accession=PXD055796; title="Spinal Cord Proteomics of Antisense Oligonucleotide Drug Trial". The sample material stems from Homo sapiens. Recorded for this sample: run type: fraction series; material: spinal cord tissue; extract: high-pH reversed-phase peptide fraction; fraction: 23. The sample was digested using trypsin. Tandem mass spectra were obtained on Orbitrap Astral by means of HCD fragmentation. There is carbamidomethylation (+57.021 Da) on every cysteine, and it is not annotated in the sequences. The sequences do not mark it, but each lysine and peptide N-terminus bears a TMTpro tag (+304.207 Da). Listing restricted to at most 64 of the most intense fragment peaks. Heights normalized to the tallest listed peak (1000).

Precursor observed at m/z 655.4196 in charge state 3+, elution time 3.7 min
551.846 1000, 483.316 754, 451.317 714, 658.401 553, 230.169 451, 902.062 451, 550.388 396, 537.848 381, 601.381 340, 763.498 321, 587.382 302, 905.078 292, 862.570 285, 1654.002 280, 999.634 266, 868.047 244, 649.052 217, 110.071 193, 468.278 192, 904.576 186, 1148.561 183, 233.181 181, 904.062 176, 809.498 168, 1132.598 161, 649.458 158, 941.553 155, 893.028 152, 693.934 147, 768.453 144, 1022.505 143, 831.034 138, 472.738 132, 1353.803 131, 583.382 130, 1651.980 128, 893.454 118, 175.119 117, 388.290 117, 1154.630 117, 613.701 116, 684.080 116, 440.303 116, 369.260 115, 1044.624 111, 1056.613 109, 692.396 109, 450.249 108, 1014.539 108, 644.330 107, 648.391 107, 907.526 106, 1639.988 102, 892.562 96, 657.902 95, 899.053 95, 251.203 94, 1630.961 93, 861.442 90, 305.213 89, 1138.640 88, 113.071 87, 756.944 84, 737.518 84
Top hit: KLDHVNVVK (99%)
Modified residues: only the fixed ones
Calculated mass: 1963.2400 Da
Error: -1.5 ppm
Explained intensity: 40%
Source protein: Calcium/calmodulin-dependent protein kinase kinase 1 (CAMKK1, Q8N5S9)
Annotation:
ion	m/z
Imm-H	110.07
intact tag	305.21
b1^2+	369.26
y1	451.32
b3^2+	483.32
y2	550.39
b4^2+	551.85
b5^2+	601.38
y3	649.46
b6^2+	658.40
b1	737.52
y4	763.50
y5	862.57
y6	999.63